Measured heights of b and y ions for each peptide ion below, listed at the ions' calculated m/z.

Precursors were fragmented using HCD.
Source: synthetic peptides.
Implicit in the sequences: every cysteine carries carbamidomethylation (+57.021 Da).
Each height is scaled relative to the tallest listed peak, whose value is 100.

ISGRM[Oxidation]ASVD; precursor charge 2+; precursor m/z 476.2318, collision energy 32
134.0448	29 <y1>
201.1234	23 <b2>
233.1132	25 <y2>
360.1789	21 <b7²⁺>
414.2459	5 <b4>
561.2814	6 <b5>
632.3185	26 <b6>
719.3505	100 <b7>
751.3403	35 <y7>
818.4189	17 <b8>
838.3723	96 <y8>

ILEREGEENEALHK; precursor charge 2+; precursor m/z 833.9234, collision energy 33
147.1128	10 <y1>
227.1754	7 <b2>
284.1717	74 <y2>
397.2558	14 <y3>
468.2929	11 <y4>
512.3191	4 <b4>
535.7593	7 <b9²⁺>
597.3355	3 <y5>
600.2806	22 <b10²⁺>
635.7991	10 <b11²⁺>
641.3617	4 <b5>
656.3180	7 <y11²⁺>
692.3412	1 <b12²⁺>
698.3832	2 <b6>
711.3784	4 <y6>
720.8393	2 <y12²⁺>
760.8706	29 <b13²⁺>
777.3813	3 <y13²⁺>
827.4258	10 <b7>
840.4210	2 <y7>
956.4683	10 <b8>
1026.4851	4 <y9>
1070.5112	7 <b9>
1155.5277	3 <y10>
1199.5538	25 <b10>
1270.5909	40 <b11>
1383.6750	100 <b12>
1520.7340	5 <b13>

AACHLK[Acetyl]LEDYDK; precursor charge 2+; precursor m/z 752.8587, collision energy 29
147.1128	63 <y1>
262.1397	89 <y2>
303.1122	8 <b3>
425.2031	69 <y3>
440.1711	46 <b4>
540.2300	47 <y4>
553.2551	51 <b5>
601.8062	68 <y9²⁺>
669.2726	27 <y5>
681.8215	68 <y10²⁺>
717.3401	10 <y11²⁺>
723.3607	100 <b6>
782.3567	39 <y6>
836.4447	53 <b7>
952.4622	60 <y7>
965.4873	40 <b8>
1065.5463	63 <y8>
1080.5143	82 <b9>
1202.6052	37 <y9>
1243.5776	23 <b10>
1358.6045	25 <b11>

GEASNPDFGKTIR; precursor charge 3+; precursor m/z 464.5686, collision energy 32
175.1190	8 <y1>
187.0713	44 <b2>
258.1085	4 <b3>
287.6872	1 <y5²⁺>
288.2030	2 <y2>
361.2214	14 <y6²⁺>
389.2507	12 <y3>
418.7349	6 <y7²⁺>
467.2613	100 <y8²⁺>
517.3456	4 <y4>
524.2827	15 <y9²⁺>
567.7988	11 <y10²⁺>
574.3671	21 <y5>
603.3173	16 <y11²⁺>
721.4355	29 <y6>
836.4625	15 <y7>
933.5153	41 <y8>
1047.5582	2 <y9>

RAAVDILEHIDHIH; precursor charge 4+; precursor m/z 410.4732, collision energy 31
156.0768	82 <y1>
228.1455	10 <b2>
269.1608	12 <y2>
299.1826	100 <b3>
338.5103	2 <y8³⁺>
386.1985	35 <y6²⁺>
398.2510	38 <b4>
406.2197	8 <y3>
450.7198	12 <y7²⁺>
507.2618	29 <y8²⁺>
513.2780	75 <b5>
521.2466	10 <y4>
563.8038	6 <y9²⁺>
617.3329	2 <b11²⁺>
621.3173	6 <y10²⁺>
626.3621	7 <b6>
634.3307	10 <y5>
771.3896	7 <y6>
900.4323	3 <y7>
1013.5163	1 <y8>

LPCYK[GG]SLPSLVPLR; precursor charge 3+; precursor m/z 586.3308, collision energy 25
175.1190	1 <y1>
193.1315	1 <y3²⁺>
211.1441	2 <b2>
371.1747	3 <b3>
385.2558	27 <y3>
388.6916	3 <b5²⁺>
391.2502	100 <y7²⁺>
432.2076	5 <b6²⁺>
447.7922	4 <y8²⁺>
484.3242	15 <y4>
488.7497	20 <b7²⁺>
534.2381	4 <b4>
537.2761	4 <b8²⁺>
580.7921	5 <b9²⁺>
597.4083	13 <y5>
637.3341	4 <b10²⁺>
684.4403	19 <y6>
686.8683	3 <b11²⁺>
693.9088	1 <y11²⁺>
773.9241	3 <y12²⁺>
776.3760	7 <b5>
781.4930	85 <y7>
822.4505	5 <y13²⁺>
863.4080	9 <b6>
976.4921	28 <b7>
981.6091	1 <y9>